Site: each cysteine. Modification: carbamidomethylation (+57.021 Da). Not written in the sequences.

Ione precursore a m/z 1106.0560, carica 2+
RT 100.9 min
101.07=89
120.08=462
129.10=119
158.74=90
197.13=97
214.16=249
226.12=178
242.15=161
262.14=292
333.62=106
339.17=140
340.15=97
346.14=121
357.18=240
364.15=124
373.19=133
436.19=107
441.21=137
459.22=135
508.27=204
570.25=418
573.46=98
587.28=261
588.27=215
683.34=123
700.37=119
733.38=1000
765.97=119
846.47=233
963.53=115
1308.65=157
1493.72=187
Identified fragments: 262.14 -> y2 +DK, 508.27 -> y4 +FV, 733.38 -> y6 +PQ, 846.47 -> y7 +L, 1493.72 -> y13, 242.15 -> b2 +QL, 357.18 -> b3 +D, 129.10 -> y1-H2O, 339.17 -> b3-H2O, 340.15 -> b3-NH3, 587.28 -> b5-H2O, 588.27 -> b5-NH3, 700.37 -> b6-H2O, 101.07 -> a1, 214.16 -> a2, 226.12 -> PQ internal, 346.14 -> DFT-H2O internal, 364.15 -> DFT internal, 373.19 -> PQF internal, 120.08 -> F immonium
Interpretation: QLDFTIGEAFQDLPQFVDK - fairly confident, 90%
Molecular formula: C102H151N23O32
Calculated mass: 2210.0895 Da
Precursor error: +3.6 ppm
Cleavages seen: 7 of 18
Protein: Sucrase-isomaltase, intestinal (SI, P14410)
Location: 1266-1284
Species: Homo sapiens
Measured neutral mass: 2210.097 Da
Residues whose order the peaks leave open: Q1-L2, F4-I6, G7-D12, P14-Q15, F16-V17, D18-K19

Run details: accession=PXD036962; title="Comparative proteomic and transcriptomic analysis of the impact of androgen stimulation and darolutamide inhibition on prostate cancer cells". The specimen is from Homo sapiens. Sample conditions: strain: VCaP; material: prostate cancer cell line. Protease used: trypsin. Run on Q Exactive Plus, fragmented with HCD.